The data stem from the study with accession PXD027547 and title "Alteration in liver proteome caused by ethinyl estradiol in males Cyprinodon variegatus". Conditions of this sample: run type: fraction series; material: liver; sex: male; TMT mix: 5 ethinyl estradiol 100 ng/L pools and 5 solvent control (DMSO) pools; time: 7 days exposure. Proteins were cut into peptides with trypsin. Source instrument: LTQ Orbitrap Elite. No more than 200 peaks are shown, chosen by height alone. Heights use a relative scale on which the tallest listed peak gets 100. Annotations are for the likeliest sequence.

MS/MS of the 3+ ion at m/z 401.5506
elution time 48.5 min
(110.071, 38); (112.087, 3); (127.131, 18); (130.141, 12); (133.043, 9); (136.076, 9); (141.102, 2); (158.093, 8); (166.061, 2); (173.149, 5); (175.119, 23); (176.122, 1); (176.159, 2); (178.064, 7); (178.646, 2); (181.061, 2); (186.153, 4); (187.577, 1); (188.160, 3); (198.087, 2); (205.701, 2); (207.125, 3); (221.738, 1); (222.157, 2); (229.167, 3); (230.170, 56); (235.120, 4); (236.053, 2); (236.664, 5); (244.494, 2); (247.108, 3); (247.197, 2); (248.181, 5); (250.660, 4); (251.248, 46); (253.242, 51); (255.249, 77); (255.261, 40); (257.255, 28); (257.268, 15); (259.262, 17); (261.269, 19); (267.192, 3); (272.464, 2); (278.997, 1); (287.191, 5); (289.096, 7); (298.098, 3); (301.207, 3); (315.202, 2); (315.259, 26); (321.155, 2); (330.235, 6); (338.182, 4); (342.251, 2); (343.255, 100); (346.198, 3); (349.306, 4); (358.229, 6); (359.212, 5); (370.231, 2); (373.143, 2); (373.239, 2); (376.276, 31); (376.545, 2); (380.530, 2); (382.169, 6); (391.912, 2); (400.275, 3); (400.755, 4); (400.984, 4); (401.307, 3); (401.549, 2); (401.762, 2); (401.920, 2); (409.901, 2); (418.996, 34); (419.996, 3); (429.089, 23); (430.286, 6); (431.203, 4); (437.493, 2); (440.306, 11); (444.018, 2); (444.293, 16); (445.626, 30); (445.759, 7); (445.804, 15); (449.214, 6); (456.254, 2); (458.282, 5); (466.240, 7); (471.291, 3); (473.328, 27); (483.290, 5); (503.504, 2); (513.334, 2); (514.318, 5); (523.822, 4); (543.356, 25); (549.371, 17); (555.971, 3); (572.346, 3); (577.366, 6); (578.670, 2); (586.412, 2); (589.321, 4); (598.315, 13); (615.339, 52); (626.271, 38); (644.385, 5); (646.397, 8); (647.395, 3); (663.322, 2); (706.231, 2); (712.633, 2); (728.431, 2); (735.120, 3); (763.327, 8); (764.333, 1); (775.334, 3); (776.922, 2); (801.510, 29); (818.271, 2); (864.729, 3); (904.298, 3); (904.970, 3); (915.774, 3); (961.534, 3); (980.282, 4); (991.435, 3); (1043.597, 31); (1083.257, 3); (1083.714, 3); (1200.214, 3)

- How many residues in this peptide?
  The peptide is 7 residues long.

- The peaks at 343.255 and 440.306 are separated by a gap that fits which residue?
  A residue mass of 97.053, that of proline (P), matches the observed gap of 97.051.

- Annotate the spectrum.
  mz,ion
175.12,y1 +R
338.18,y2 +Y
466.24,y3 +Q
626.27,y4 +C[+57.0215]
763.33,y5 +H
382.17,y5 2+
343.26,b1 +[+229.1629]-L
440.31,b2 +P
577.37,b3 +H
158.09,y1-NH3
321.16,y2-NH3
449.21,y3-NH3
315.26,a1
549.37,a3
401.55,prec 3+
110.07,imm(H)
112.09,imm(R-NH3)
133.04,imm(C(cam))
136.08,imm(Y)
230.17,intact tag
127.13,reporter
130.14,reporter
176.12,y1 iso1
764.33,y5 iso1

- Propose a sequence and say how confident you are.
  [+229.1629]-LPHC[+57.0215]QYR
Est. probability: 99%

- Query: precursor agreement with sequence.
  m/z (calc) = 401.5482; error = +5.9 ppm.

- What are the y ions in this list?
  y1, y2, y3, y4 and y5.

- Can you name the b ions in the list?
  b1, b2 and b3.